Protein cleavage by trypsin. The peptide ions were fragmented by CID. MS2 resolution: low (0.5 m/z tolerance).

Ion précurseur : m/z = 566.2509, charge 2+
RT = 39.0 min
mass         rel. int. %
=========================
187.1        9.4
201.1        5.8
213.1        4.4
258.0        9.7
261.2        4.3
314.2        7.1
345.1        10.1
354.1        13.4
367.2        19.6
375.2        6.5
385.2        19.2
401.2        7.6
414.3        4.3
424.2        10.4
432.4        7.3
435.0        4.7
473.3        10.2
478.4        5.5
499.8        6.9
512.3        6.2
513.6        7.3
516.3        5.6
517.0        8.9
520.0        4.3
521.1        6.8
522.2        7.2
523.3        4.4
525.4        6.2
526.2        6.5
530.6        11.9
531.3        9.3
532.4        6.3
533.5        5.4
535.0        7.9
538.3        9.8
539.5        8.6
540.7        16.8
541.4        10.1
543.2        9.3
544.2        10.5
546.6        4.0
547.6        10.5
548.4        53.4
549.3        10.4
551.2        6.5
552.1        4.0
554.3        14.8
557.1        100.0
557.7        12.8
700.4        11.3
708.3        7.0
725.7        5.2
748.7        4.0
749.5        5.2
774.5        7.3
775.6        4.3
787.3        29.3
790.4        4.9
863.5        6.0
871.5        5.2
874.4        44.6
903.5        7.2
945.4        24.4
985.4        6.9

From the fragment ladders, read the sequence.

The neutral mass is 1130.487 Da for the 2+ precursor at m/z 566.2509.

From a start of water plus a proton (19.018), the y ions read from the C-terminal end:
y2 261.2: +242.2 = a mass that would fit E + L/I, or K/Q + N
y3 424.2: +163.0 = Y
y5 700.4: +276.2 = a mass that would fit E + F, or E + M(+15.99), or L/I + Y
y6 787.3: +86.9 = S
y7 874.4: +87.1 = S
y8 945.4: +71.0 = A
The gap from the last y ion to the whole peptide (MH+) is 186.1, which corresponds to a mass that would fit W, or A + D, or E + G, or S + V

b ions: N-terminus first, starting mass one proton (1.007):
b? 187.1: +186.1 = a mass that would fit W, or A + D, or E + G, or S + V
b? 258.0: +70.9 = A
b? 345.1: +87.1 = S
b? 708.3: +363.2 = an unread stretch
b? 871.5: +163.2 = Y
b? 985.4: +113.9 = N
Mass difference, last b ion to MH+ minus H2O: 128.1 = K/Q

These steps get as far as [186.1]ASS[276.2]YN(K/Q), leaving the gaps open.

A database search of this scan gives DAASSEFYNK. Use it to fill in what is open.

DA weighs 186.064, for the gap of 186.1.
EF weighs 276.111, for the gap of 276.2.
The whole peptide comes to 1130.488 Da, against 1130.487 measured.

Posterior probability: 0.99
Fragment annotation: 187.1 [b2] | 258.0 [b3] | 261.2 [y2] | 345.1 [b4] | 385.2 [y6-H2O^2+] | 414.3 [b5-H2O] | 424.2 [y3] | 473.3 [y8^2+] | 543.2 [b6-H2O] | 554.3 [y4-NH3] | 557.1 [precursor-H2O^2+] | 700.4 [y5] | 708.3 [b7] | 787.3 [y6] | 871.5 [b8] | 874.4 [y7] | 945.4 [y8] | 985.4 [b9]